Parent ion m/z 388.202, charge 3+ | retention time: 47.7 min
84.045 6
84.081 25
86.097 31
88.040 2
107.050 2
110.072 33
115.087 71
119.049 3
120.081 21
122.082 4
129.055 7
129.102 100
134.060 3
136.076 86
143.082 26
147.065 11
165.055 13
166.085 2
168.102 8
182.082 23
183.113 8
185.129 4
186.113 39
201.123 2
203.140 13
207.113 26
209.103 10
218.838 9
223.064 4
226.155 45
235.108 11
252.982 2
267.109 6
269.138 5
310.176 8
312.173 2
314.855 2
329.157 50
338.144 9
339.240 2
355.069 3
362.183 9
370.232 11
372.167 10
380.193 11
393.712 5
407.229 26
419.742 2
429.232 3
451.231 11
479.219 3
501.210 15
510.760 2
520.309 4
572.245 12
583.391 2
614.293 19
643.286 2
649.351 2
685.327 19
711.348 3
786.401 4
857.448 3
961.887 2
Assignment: AAYAHELPKY
Assignment confidence: firm
Alternative assignments: -
PTMs: none
Explained intensity: 47%
Bond coverage: 8 of 9
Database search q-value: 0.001
From protein: Large ribosomal subunit protein uL18 (RPL5, P46777)
Species: Homo sapiens
Assigned peaks: 84.05 = immonium E-H2O, 84.08 = immonium K-NH3, 86.10 = immonium L/I, 110.07 = immonium H, 115.09 = a(2), 136.08 = immonium Y, 143.08 = b(2), 182.08 = y(1), 310.18 = y(2), 338.14 = int. AHE, 339.24 = int. LPK, 362.18 = int. HEL-H2O, 372.17 = int. YAH, 380.19 = int. HEL, 393.71 = y(6) 2+, 407.23 = y(3), 429.23 = y(7) 2+, 451.23 = int. AHEL, 501.21 = int. YAHE, 510.76 = y(8) 2+, 520.31 = y(4), 643.29 = b(6), 649.35 = y(5), 786.40 = y(6), 857.45 = y(7)

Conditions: Species: Homo sapiens. Enzyme field: none; sample not digested. MS used: orbitrap.